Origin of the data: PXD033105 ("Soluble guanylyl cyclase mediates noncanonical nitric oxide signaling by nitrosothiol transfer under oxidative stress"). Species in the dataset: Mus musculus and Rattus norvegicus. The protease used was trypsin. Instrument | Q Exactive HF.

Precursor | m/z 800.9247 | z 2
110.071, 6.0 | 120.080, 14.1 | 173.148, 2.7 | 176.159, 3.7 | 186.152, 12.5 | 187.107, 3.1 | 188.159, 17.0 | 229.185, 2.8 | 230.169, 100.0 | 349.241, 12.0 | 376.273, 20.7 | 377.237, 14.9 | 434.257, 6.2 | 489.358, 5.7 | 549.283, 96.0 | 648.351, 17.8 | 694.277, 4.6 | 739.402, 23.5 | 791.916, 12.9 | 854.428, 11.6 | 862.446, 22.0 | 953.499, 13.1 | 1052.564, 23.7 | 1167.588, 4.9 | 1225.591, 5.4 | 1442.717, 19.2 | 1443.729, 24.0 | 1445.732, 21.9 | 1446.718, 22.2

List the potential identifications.
[TMT6plex]-FGDVVDC[Methylthio]TLK[TMT6plex]
Est. probability: 0.99

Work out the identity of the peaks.
120.080 -> F immonium | 230.169 -> cleaved tag | 349.241 -> a1 | 376.273 -> y1 | 377.237 -> b1 | 434.257 -> b2 | 489.358 -> y2 | 549.283 -> b3 | 648.351 -> b4 | 739.402 -> y4 | 791.916 -> parent-H2O 2+ | 854.428 -> y5 | 862.446 -> b6 | 953.499 -> y6 | 1052.564 -> y7 | 1167.588 -> y8

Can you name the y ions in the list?
y1, y2, y4, y5, y6, y7 and y8.

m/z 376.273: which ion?
The peak at m/z 376.273 is assigned to y1, which represents the last residue (K), charge 1+.

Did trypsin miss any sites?
There are none.